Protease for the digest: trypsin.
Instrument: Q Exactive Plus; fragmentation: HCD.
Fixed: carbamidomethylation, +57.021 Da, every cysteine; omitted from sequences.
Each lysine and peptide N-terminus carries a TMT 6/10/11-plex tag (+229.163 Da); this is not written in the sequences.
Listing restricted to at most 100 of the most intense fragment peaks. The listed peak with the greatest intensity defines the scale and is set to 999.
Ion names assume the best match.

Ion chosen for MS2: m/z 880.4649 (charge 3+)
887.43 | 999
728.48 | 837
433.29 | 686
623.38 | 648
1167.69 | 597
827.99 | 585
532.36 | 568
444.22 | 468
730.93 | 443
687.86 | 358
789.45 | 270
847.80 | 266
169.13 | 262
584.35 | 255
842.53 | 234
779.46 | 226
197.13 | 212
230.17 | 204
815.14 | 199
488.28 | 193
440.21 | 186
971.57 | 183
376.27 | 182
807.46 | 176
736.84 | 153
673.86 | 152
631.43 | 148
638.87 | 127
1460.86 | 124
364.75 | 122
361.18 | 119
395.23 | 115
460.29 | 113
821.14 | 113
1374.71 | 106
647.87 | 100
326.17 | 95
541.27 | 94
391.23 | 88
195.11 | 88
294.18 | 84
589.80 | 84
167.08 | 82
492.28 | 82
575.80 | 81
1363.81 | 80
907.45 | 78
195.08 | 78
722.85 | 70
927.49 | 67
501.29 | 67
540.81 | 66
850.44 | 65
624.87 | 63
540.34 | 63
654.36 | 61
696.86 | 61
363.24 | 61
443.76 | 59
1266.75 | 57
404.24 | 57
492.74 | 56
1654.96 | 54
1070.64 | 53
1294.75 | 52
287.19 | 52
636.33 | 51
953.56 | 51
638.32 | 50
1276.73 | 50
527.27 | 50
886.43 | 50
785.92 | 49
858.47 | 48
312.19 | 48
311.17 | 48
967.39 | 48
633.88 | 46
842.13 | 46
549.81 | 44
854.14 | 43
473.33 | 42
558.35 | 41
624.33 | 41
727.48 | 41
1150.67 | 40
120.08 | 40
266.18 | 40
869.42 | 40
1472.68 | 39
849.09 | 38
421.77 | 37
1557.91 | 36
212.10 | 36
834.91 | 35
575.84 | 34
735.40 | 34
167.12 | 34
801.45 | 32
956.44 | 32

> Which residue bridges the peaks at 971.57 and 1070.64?
Taking the difference yields 99.07, in agreement with valine (V), residue mass 99.07.

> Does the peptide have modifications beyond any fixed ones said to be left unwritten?
Yes, phosphorylation on T4 and phosphorylation on S6.

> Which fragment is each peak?
376.27 → y1 +K
433.29 → y2 +G
532.36 → y3 +V
631.43 → y4 +V
728.48 → y5 +P
364.75 → y5^2
842.53 → y6 +N
421.77 → y6^2
971.57 → y7 +E
1070.64 → y8 +V
1167.69 → y9 +P
584.35 → y9^2
1266.75 → y10 +V
633.88 → y10^2
1363.81 → y11 +P
1460.86 → y12 +P
730.93 → y12^2
1557.91 → y13 +P
779.46 → y13^2
1654.96 → y14 +P
827.99 → y14^2
287.19 → b1 +G
540.34 → b3 +PR
361.18 → b4^2 +T(+79.97)
1472.68 → b11
736.84 → b11^2
834.91 → b13^2 +PV
956.44 → b15^2 +EN
953.56 → y7-H2O
1150.67 → y9-NH3
624.87 → y10-H2O^2
623.38 → b4-H3PO4
312.19 → b4-H3PO4^2
887.43 → b6-H3PO4
967.39 → b6-H2O
444.22 → b6-H3PO4^2
492.74 → b7-H3PO4^2
541.27 → b8-H3PO4^2
589.80 → b9-H3PO4^2
638.32 → b10-H3PO4^2
1374.71 → b11-H3PO4
687.86 → b11-H3PO4^2
785.92 → b13-H3PO4^2
850.44 → b14-H3PO4^2
907.45 → b15-H3PO4^2
847.80 → precursor-H3PO4^3
167.12 → internal PP-CO
169.13 → internal PV-CO
195.11 → internal PP
197.13 → internal PV
212.10 → internal NP
294.18 → internal PPV
311.17 → internal NPV
326.17 → internal PVE
391.23 → internal PPPV
440.21 → internal PVEN
488.28 → internal PPPPV
636.33 → internal PVPVEN
230.17 → tag ion

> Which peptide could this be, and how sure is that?
GPRT(+79.97)PS(+79.97)PPPPVPVENPVVGK [0.99]

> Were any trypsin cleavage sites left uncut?
1 left uncut: after R3.